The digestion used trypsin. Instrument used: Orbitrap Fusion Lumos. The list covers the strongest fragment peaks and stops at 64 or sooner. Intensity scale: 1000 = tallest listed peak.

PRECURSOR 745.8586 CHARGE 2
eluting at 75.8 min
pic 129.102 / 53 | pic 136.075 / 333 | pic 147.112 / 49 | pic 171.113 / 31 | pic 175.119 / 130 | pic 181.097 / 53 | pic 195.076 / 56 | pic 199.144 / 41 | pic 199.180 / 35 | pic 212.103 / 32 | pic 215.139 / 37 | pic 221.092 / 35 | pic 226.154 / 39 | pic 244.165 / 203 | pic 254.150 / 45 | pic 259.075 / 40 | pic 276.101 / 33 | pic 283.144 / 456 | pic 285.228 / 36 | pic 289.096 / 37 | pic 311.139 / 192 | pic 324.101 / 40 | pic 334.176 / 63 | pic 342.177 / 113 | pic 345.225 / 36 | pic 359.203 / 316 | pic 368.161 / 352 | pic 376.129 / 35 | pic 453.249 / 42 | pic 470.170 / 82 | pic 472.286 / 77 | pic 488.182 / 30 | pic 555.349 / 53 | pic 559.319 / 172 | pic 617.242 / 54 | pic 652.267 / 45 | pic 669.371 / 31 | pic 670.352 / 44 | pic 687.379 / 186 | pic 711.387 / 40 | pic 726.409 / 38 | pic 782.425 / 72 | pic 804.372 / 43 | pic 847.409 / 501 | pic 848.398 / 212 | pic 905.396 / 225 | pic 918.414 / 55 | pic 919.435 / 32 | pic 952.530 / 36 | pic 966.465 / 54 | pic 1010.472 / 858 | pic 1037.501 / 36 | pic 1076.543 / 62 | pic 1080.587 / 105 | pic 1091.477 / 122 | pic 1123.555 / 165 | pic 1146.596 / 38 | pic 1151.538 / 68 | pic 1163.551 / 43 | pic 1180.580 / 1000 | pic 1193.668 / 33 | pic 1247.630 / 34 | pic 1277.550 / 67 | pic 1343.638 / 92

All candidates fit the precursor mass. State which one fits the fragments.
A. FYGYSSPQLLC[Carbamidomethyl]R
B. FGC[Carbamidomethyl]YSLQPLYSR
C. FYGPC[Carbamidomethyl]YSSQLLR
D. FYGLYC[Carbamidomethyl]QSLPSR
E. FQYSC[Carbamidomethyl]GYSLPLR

The answer is D.

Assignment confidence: almost certain, 99%
Annotation:
136.075: Imm-Y
171.113: int(GL)
175.119: y1
221.092: int(YG)
283.144: a2
289.096: int(C[Carbamidomethyl]Q)
311.139: b2
324.101: int(YC[Carbamidomethyl])
334.176: int(YGL)
342.177: y3-NH3
359.203: y3
368.161: b3
376.129: int(C[Carbamidomethyl]QS)
472.286: y4
559.319: y5
669.371: y6-H2O
670.352: y6-NH3
687.379: y6
847.409: y7
1010.472: y8
1123.555: y9
1163.551: y10-NH3
1180.580: y10
1343.638: y11